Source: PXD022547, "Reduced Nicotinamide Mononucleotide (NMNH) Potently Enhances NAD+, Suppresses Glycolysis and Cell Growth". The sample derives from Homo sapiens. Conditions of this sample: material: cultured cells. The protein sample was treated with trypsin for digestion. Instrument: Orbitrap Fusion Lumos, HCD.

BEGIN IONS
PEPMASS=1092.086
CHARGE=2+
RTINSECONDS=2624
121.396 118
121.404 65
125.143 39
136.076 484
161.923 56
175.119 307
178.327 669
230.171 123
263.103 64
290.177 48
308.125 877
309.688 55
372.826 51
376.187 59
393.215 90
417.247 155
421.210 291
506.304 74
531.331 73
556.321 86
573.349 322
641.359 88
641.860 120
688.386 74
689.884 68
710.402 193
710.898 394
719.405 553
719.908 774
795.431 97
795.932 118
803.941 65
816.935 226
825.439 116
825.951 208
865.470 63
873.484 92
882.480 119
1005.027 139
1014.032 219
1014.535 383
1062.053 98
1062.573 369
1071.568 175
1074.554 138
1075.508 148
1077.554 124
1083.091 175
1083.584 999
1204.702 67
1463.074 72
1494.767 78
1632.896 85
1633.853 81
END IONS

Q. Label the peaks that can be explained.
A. 175.119 y1 +R; 417.247 y3 +IE; 573.349 y4 +R; 719.405 y10(2+); 825.439 y12(2+) +PD; 308.125 b3 +SGY; 421.210 b4 +L; 1005.027 b16(2+); 556.321 y4-17; 710.402 y10-18(2+); 816.935 y12-17(2+); 873.484 y13-17(2+); 393.215 a4; 1083.091 p-18(2+); 1083.584 p-17(2+); 136.076 imm(Y); 230.171 intact tag; 719.908 y10(2+) 13C

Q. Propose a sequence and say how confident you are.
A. SGYLLPDTK(tmt)AYGDRIER, 0.99

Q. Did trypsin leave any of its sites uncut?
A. Total missed: 2 (after K9 and R14).